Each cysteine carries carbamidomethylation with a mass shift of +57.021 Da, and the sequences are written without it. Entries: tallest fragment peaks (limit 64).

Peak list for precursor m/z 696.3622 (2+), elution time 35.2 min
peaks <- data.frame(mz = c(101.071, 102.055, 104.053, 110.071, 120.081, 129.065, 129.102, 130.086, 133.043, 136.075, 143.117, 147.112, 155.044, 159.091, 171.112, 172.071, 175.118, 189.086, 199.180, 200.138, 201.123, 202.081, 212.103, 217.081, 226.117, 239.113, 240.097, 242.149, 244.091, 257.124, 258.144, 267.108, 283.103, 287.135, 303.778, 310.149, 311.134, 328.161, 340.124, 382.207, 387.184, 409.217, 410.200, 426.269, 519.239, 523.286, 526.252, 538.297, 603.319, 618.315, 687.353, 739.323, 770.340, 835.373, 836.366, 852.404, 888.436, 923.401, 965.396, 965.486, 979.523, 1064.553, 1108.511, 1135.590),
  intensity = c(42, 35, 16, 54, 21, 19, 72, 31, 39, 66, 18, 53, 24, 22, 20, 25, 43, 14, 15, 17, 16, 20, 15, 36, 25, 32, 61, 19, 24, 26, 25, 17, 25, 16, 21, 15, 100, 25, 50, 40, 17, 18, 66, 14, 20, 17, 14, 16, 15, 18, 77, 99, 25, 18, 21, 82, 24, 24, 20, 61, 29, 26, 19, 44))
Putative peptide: QQAVLLGYNEEK (confidence 0.99)
Modifications: none; Chemical formula: C61H98N16O21; Share of listed intensity explained: 58%; Bond coverage: 7 of 11; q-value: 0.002; Precursor neutral mass: 1390.710 Da; Termini: one end was not made by the enzyme; Order not fixed by the main ion series: G7-Y8, N9-E11
Annotated peaks:
101.07,a1
102.06,immonium E
129.10,y1-H2O
130.09,y1-NH3
136.08,immonium Y
143.12,internal AV-CO
147.11,y1
171.11,internal AV
239.11,b2-H2O
240.10,b2-NH3
244.09,internal NE
257.12,b2
258.14,y2-H2O
310.15,b3-H2O
311.13,b3-NH3
328.16,b3
387.18,y3-H2O
409.22,b4-H2O
410.20,b4-NH3
519.24,y4
523.29,b5-NH3
687.35,precursor-H2O²⁺
739.32,y6
835.37,y7-NH3
852.40,y7
965.49,y8
1064.55,y9
1135.59,y10

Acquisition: Material from Actinia fragacea was analysed. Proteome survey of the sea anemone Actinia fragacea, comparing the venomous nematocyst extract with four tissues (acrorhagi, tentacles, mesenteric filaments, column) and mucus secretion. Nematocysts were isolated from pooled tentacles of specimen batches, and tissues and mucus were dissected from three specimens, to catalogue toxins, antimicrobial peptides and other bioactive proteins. Sample conditions: extract: SDT buffer protein extract, trypsin digest. The proteins were cleaved with trypsin. Which instrument and fragmentation? Q Exactive HF and HCD.